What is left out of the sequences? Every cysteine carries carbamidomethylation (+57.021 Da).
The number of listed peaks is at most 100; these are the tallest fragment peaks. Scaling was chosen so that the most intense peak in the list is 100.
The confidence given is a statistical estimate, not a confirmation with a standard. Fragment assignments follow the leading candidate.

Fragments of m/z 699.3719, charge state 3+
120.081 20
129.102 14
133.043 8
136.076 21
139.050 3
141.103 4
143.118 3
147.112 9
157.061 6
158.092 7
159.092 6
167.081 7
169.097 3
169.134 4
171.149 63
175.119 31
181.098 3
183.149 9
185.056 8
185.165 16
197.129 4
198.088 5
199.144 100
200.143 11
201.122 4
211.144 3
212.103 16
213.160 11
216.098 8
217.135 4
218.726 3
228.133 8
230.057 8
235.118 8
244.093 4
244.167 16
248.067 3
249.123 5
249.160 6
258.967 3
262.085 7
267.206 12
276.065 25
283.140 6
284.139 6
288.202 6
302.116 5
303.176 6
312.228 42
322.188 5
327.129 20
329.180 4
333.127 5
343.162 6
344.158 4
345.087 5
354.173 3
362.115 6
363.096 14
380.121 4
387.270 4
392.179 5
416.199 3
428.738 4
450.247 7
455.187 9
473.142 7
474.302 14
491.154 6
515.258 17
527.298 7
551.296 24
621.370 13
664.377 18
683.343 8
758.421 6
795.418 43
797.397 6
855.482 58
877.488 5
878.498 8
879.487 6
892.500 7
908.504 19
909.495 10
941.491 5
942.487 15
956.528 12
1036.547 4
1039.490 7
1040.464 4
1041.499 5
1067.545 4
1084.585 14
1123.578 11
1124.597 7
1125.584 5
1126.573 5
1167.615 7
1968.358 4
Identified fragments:
| m/z | ion |
|---|---|
| 175.119 | y1 |
| 288.202 | y2 |
| 387.270 | y3 |
| 474.302 | y4 |
| 621.370 | y5 |
| 758.421 | y6 |
| 855.482 | y7 |
| 956.528 | y8 |
| 1084.585 | y9 |
| 199.144 | b2 |
| 312.228 | b3 |
| 158.092 | y1-NH3 |
| 171.149 | a2 |
| 327.129 | int. PND |
| 455.187 | int. PNDQ |
| 120.081 | F immonium |
First choice: VVIVPNDQM(ox)QTPHFSVIR
Probability: 99%
PTMs: oxidation on M9 | Formula: C93H150N26O27S | Intensity explained: 38% | Cleavages seen: 11 of 17 | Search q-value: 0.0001 | Observed mass: 2095.094 Da
Further peaks fit a co-eluting peptide: RAESAPANAGGGLPGM(ox)LPWPK (3+), giving y1 147.112, y2 244.167, b5 515.258, y4 527.298, b7 683.343, y8 941.491, b12 1039.490

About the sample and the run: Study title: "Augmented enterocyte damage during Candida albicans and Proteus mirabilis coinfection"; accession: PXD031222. Species in the dataset: Candida albicans and Proteus mirabilis HI4320. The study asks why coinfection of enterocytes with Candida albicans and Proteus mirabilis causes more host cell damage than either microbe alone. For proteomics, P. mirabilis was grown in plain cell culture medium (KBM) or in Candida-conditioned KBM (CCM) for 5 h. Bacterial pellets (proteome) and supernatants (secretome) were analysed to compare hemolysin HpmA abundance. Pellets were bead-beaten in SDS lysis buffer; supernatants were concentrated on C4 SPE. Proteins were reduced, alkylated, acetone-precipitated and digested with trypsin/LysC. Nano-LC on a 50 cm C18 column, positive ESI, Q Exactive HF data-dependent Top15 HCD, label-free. Cleavage enzyme: trypsin. Analysis was carried out on Q Exactive HF.